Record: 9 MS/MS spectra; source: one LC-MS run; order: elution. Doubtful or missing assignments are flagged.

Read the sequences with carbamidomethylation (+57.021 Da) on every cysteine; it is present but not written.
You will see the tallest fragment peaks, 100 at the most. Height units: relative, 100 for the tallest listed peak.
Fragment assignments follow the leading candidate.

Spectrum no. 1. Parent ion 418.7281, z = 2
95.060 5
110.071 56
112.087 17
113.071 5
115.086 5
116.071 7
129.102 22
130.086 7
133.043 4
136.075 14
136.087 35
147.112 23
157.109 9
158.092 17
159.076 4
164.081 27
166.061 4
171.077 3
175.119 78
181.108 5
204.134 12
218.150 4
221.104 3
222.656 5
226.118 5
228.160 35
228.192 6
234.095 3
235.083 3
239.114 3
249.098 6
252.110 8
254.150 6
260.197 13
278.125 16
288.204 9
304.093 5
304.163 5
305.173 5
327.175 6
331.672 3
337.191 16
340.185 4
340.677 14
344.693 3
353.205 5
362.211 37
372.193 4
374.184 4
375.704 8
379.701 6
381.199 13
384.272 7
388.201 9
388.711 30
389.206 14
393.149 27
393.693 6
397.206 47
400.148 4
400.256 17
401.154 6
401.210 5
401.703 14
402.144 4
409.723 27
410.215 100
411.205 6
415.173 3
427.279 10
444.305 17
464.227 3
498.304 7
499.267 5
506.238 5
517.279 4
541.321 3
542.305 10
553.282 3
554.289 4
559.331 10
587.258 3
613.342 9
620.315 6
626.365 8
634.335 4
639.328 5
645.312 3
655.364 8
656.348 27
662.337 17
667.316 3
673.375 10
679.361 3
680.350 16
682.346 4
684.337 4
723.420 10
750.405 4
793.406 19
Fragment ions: none made
Rank 1: no confident match

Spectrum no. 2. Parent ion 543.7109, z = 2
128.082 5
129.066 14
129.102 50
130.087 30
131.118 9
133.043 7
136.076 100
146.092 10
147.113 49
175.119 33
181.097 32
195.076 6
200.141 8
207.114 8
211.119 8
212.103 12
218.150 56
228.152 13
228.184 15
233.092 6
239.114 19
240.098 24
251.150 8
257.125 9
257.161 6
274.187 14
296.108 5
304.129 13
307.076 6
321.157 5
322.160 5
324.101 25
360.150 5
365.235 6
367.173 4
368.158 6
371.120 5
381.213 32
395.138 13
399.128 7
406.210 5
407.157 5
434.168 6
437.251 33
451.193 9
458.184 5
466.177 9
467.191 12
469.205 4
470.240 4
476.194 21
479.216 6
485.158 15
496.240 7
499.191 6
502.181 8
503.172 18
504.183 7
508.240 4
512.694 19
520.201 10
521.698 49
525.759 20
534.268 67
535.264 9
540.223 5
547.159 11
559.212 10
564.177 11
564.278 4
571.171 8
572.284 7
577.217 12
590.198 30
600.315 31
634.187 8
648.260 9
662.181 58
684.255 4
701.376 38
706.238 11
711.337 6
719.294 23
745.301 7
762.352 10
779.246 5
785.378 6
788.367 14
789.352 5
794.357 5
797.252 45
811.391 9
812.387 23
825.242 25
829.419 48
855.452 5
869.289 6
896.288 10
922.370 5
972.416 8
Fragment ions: none made
Rank 1: no confident match

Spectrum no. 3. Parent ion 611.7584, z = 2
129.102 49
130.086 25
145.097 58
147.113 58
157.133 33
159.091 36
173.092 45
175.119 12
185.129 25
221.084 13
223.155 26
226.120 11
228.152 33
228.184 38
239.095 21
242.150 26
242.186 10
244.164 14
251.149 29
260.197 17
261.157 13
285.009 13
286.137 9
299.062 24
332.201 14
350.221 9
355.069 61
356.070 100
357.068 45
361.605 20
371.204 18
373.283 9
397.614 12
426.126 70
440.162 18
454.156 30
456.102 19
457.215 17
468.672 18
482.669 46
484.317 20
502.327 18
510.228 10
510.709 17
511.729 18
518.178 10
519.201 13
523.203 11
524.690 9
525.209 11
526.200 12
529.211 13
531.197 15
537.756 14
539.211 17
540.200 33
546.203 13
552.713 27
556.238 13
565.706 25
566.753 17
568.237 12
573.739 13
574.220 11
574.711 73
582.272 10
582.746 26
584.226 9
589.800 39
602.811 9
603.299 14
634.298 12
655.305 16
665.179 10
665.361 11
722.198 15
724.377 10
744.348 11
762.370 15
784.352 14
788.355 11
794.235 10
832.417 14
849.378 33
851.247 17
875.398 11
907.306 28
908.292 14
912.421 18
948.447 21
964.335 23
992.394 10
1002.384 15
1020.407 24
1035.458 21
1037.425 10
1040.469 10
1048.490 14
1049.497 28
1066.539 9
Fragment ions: none made
Rank 1: none found

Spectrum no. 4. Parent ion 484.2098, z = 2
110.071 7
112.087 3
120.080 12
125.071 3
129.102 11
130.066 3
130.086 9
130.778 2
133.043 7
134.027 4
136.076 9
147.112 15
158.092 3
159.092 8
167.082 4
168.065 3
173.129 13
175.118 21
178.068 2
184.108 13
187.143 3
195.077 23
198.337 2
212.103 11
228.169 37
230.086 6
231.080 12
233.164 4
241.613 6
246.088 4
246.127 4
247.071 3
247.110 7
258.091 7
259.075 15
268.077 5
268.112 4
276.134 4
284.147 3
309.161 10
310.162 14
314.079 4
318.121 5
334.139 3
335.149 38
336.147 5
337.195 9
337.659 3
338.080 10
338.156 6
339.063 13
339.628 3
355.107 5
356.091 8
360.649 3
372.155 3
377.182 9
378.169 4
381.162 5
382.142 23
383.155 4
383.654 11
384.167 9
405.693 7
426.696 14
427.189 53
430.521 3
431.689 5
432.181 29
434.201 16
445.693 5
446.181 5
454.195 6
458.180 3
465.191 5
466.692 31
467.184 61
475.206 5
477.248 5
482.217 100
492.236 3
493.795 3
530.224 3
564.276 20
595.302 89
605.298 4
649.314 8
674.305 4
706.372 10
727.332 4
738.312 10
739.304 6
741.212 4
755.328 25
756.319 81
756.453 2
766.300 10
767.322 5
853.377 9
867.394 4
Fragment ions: none made
Rank 1: no reliable match

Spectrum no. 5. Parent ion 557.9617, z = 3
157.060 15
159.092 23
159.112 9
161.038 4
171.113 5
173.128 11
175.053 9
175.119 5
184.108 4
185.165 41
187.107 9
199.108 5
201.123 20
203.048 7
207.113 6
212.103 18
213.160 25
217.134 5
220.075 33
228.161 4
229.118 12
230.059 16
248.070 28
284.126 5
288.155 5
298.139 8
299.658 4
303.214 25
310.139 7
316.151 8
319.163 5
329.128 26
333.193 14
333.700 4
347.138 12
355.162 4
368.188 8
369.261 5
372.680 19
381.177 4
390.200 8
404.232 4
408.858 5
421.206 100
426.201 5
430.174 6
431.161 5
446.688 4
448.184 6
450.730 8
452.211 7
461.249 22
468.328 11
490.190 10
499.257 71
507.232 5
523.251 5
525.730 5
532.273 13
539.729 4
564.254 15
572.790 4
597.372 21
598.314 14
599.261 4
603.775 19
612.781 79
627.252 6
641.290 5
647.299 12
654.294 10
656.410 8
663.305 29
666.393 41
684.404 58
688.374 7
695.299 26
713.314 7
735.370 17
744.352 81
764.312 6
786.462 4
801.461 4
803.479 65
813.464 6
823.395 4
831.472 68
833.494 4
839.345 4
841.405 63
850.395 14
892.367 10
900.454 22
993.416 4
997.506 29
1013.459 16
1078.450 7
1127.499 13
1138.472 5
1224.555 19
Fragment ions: none made
Rank 1: unidentified

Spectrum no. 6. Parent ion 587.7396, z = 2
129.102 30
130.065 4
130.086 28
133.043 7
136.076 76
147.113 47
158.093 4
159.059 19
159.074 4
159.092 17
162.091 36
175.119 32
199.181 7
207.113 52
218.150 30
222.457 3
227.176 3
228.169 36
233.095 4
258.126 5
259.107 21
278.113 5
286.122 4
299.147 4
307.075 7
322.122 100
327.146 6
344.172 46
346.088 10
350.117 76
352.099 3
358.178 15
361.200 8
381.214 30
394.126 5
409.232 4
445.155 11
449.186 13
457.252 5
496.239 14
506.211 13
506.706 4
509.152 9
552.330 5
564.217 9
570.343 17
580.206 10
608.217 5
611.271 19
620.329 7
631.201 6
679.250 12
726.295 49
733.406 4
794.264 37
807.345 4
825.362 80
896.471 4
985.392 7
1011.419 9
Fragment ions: none made
Rank 1: no reliable match

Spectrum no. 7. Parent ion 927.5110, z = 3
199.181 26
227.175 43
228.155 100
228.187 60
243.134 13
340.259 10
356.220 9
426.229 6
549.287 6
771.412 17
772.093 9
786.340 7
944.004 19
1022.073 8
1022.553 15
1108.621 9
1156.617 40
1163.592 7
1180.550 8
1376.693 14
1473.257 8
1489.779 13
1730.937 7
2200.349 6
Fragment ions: y5 549.287, y12 1376.693, y13 1489.779, y16 1730.937, y18 2+ 944.004, y23 2+ 1156.617, b2 227.175, b3 340.259, a2 199.181, int. LIE 356.220
Rank 1: LLIEPTAGVGVAAVLSQHFQTVSSEVK - strong
Mods: none
Formula: C125H206N32O39
Protein match: L-serine ammonia-lyase (SRR, A0A9L0RYJ9)

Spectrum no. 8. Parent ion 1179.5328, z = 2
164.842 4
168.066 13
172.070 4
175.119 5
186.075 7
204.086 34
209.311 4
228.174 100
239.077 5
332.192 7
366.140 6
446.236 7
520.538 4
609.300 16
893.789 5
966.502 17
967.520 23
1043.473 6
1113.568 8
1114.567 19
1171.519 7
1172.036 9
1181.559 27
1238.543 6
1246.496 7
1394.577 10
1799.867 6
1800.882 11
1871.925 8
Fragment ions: none made
Rank 1: no peptide assigned

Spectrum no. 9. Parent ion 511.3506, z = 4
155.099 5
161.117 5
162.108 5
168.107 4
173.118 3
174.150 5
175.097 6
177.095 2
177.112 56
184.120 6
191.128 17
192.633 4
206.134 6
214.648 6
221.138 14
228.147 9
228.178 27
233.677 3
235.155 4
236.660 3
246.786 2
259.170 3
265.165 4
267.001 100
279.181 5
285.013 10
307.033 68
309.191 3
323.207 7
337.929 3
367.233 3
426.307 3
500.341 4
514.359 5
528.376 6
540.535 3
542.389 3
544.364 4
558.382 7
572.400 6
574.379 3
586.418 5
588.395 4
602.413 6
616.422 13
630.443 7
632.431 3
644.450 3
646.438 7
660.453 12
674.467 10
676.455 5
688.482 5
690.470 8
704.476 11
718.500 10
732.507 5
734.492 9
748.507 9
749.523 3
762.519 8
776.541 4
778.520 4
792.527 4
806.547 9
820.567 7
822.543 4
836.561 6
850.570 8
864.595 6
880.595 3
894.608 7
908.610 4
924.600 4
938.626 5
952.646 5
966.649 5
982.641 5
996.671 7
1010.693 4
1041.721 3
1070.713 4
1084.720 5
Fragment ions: none made
Rank 1: none found

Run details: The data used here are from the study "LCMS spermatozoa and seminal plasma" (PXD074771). Sample species: Equus caballus. Paired proteomic comparison of seminal plasma and spermatozoa fractions obtained from the same ejaculates of adult stallions. The aim is to compare abundance-based functional specialization between the two semen compartments. Sample details: material: spermatozoa (semen pellet). Protease used: trypsin. Spectra were recorded on Q Exactive HF using HCD fragmentation.